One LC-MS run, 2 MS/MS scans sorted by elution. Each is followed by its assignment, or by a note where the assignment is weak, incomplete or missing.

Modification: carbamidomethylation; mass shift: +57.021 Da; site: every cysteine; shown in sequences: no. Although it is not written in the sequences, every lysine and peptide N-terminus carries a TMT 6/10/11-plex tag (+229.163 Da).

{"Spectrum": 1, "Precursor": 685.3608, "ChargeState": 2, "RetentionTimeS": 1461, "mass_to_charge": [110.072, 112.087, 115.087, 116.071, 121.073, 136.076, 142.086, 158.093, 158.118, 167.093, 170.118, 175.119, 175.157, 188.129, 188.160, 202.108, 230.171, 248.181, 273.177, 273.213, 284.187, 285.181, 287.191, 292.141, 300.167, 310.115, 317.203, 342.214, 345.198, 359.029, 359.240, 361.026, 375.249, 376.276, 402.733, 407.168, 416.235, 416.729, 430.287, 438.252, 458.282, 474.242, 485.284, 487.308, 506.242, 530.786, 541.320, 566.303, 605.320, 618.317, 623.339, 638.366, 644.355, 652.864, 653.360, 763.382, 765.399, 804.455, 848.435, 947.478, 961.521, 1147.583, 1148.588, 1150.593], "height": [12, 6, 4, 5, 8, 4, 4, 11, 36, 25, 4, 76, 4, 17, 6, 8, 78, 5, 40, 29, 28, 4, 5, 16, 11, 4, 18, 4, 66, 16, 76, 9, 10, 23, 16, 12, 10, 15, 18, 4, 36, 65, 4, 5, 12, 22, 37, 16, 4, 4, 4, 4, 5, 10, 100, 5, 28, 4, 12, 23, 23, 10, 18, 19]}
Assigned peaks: nothing assigned
Proposed peptides: no reliable match

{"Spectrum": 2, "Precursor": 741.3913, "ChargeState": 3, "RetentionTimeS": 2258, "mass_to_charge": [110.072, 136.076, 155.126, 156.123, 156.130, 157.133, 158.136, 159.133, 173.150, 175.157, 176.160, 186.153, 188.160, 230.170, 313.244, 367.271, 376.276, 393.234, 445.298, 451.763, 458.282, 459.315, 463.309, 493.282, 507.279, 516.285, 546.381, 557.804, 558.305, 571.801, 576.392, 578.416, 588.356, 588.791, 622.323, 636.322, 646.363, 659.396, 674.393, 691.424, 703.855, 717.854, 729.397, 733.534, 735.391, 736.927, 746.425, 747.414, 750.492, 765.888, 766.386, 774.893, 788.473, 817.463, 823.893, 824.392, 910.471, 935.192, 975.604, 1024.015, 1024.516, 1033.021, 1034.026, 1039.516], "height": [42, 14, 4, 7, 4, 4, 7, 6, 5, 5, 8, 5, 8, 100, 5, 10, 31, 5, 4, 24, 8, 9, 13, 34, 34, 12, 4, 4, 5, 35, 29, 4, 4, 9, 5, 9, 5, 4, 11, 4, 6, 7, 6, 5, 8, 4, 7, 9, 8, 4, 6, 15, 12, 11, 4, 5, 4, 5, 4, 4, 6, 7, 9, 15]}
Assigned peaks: nothing assigned
Proposed peptides: not identified

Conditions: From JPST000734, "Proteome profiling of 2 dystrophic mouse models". Sample from Mus musculus. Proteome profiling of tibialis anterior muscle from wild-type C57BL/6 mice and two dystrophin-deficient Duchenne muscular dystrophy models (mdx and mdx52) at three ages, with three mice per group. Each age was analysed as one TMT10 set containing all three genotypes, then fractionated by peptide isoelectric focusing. Recorded for this sample: strain: C57BL/6 background; material: tibialis anterior muscle; health: mixed: healthy and Duchenne muscular dystrophy models; time: 16 weeks of age; multiplexed genotypes: wild type, mdx, mdx52 (3 mice each); fraction: IEF fraction 65. Digestion was done with trypsin. Precursors were fragmented using HCD; instrument: Q Exactive.